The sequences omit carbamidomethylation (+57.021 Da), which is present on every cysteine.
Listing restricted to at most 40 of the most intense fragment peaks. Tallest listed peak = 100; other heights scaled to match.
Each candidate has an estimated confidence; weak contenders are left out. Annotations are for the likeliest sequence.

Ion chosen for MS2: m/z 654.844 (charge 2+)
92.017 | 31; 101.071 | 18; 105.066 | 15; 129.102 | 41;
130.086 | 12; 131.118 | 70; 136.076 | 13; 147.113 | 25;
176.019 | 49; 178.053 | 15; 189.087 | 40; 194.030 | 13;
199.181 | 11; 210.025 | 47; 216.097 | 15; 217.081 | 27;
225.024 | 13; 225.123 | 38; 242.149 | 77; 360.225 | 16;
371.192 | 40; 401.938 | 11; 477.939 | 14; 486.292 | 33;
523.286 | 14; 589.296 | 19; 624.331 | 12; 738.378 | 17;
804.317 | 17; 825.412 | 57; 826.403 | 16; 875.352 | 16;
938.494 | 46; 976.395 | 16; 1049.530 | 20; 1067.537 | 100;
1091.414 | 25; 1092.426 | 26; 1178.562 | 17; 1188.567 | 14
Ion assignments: y1+ 147.113, y3+ 360.225, y4+ 523.286, y5+ 624.331, y6+ 738.378, y7+ 825.412, y8+ 938.494, y9+ 1067.537, b2+ 242.149, b3+ 371.192, y1-H2O+ 129.102, y1-NH3+ 130.086, y9-H2O+ 1049.530, y10-NH3+ 1178.562, y10-H2O++ 589.296, b2-NH3+ 225.123, NT internal 216.097, imm(Q) 101.071, imm(Y) 136.076
Interpretation: LQELSNTYNVK
Conf.: 99%
Modified residues: none | Chemical formula: C57H93N15O20 | Bonds covered: 8 of 10 | From protein: Tiggrin (Tig, Q9VMD9) | Organism: Drosophila melanogaster | Precursor neutral mass: 1307.673 Da | Order not fixed by the main ion series: L1-Q2, N9-V10

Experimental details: The biological source of the sample is Drosophila melanogaster. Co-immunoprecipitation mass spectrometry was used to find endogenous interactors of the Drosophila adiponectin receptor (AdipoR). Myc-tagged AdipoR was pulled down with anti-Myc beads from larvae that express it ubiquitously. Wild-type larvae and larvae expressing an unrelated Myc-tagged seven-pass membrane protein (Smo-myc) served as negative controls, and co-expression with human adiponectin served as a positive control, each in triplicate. Sample conditions: material: whole larvae lysate; extract: anti-Myc immunoprecipitation. For digestion, trypsin was used. Instrument | Q Exactive.